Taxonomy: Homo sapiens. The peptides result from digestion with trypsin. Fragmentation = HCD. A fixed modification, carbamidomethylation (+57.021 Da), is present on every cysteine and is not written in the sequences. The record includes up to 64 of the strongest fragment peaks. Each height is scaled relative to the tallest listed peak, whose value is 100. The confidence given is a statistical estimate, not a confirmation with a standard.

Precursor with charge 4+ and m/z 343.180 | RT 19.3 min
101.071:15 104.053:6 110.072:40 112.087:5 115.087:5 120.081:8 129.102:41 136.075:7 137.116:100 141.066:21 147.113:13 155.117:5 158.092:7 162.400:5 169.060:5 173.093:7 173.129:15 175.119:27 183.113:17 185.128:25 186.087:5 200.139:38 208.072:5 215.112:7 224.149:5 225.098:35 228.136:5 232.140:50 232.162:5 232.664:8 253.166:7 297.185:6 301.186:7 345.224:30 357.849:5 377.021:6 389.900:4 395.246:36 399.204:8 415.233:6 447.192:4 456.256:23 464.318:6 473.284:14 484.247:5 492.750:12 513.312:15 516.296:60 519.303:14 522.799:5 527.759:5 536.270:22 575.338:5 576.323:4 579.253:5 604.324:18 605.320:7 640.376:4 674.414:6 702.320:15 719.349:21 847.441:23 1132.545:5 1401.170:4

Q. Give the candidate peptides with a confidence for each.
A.
1. ANISHKDMQLGR (99%)

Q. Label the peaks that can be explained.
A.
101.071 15 Imm-Q
104.053 6 Imm-M
110.072 40 Imm-H
112.087 5 Imm-R-NH3
115.087 5 none
120.081 8 none
129.102 41 none
136.075 7 none
137.116 100 none
141.066 21 none
147.113 13 none
155.117 5 none
158.092 7 a2
162.400 5 none
169.060 5 b2-NH3
173.093 7 none
173.129 15 none
175.119 27 y1
183.113 17 none
185.128 25 none
186.087 5 b2
200.139 38 none
208.072 5 none
215.112 7 y2-NH3
224.149 5 none
225.098 35 none
228.136 5 none
232.140 50 y2
232.162 5 none
232.664 8 none
253.166 7 none
297.185 6 none
301.186 7 none
345.224 30 y3
357.849 5 y9+++
377.021 6 none
389.900 4 none
395.246 36 none
399.204 8 b11+++
415.233 6 none
447.192 4 none
456.256 23 y4-NH3
464.318 6 none
473.284 14 y4
484.247 5 y8-NH3++
492.750 12 y8++
513.312 15 none
516.296 60 none
519.303 14 none
522.799 5 none
527.759 5 y9-NH3++
536.270 22 y9++
575.338 5 none
576.323 4 none
579.253 5 none
604.324 18 y5
605.320 7 none
640.376 4 none
674.414 6 none
702.320 15 y6-NH3
719.349 21 y6
847.441 23 y7
1132.545 5 none
1401.170 4 none

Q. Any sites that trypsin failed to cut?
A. The chain stayed uncut after K6, which makes 1.

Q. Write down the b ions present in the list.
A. b2 and b11.

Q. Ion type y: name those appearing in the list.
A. y1, y2, y3, y4, y5, y6, y7, y8 and y9.